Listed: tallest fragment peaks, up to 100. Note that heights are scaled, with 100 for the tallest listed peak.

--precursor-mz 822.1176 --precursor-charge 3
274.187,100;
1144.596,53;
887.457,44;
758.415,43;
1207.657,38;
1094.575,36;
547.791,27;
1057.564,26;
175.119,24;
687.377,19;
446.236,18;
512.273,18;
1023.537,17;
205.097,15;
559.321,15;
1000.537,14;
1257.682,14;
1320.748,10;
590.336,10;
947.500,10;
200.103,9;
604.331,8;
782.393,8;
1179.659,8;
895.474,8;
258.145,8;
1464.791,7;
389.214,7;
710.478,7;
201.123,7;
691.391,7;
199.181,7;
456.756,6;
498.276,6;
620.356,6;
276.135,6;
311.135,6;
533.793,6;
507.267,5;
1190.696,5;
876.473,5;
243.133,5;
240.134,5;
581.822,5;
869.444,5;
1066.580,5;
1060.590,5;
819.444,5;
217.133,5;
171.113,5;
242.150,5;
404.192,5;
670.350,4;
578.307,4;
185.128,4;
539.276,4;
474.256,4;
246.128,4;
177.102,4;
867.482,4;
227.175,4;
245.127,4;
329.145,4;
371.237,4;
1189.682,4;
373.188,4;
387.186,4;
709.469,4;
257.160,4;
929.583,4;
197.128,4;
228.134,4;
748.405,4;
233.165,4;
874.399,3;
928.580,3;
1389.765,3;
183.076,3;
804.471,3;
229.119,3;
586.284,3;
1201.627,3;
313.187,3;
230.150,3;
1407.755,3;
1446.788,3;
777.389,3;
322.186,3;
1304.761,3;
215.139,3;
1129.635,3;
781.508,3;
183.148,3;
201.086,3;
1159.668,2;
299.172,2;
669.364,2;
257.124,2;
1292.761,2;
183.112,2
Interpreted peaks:
m/z 171.11: GI internal
m/z 175.12: y1
m/z 177.10: a2
m/z 183.08: EA-H2O internal
m/z 183.11: IS-H2O internal
m/z 185.13: LA internal
m/z 199.18: LI-CO internal
m/z 200.10: AQ internal
m/z 201.09: EA internal
m/z 201.12: IS internal
m/z 205.10: b2
m/z 215.14: IE-CO internal
m/z 227.18: LI internal
m/z 240.13: ISG-H2O internal
m/z 242.15: QL internal
m/z 243.13: IE internal
m/z 257.12: GAQ internal
m/z 257.16: y2-NH3
m/z 258.15: ISG internal
m/z 274.19: y2
m/z 276.14: b3
m/z 299.17: QLG internal
m/z 311.14: EAQ-H2O internal
m/z 313.19: AQL internal
m/z 329.15: EAQ internal
m/z 387.19: SGIE internal
m/z 389.21: y3
m/z 404.19: b4
m/z 446.24: y4
m/z 507.27: QLAH[+57.0215] internal
m/z 512.27: b9++
m/z 539.28: b10-NH3++
m/z 547.79: b10++
m/z 559.32: y5
m/z 604.33: b11++
m/z 669.36: y6-H2O
m/z 670.35: y6-NH3
m/z 687.38: y6
m/z 758.42: y7
m/z 782.39: b7
m/z 867.48: a8
m/z 869.44: y8-H2O
m/z 887.46: y8
m/z 895.47: b8
m/z 1000.54: y9
m/z 1023.54: b9
m/z 1057.56: y10
m/z 1066.58: a10
m/z 1094.58: b10
m/z 1144.60: y11
m/z 1179.66: a11
m/z 1207.66: b11
m/z 1257.68: y12
m/z 1320.75: b12
m/z 1389.77: b13-H2O
m/z 1446.79: b14-H2O
m/z 1464.79: b14
Top hit: FGAQLAH[+57.0215]IQALISGIEAQLGDVR
Confidence: 0.70
Could also be: another sequence or form 0.30
Precursor neutral mass: 2463.331 Da

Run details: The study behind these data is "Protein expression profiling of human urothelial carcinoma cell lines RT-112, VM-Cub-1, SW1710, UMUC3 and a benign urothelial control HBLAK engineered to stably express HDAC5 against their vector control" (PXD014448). The biological source of the sample is Homo sapiens. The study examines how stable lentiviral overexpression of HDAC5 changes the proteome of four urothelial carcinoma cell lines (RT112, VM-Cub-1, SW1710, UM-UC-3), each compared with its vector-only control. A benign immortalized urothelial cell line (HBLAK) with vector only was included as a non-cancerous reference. Proteins were digested with trypsin. Fragment spectra were generated by HCD and measured on Q Exactive.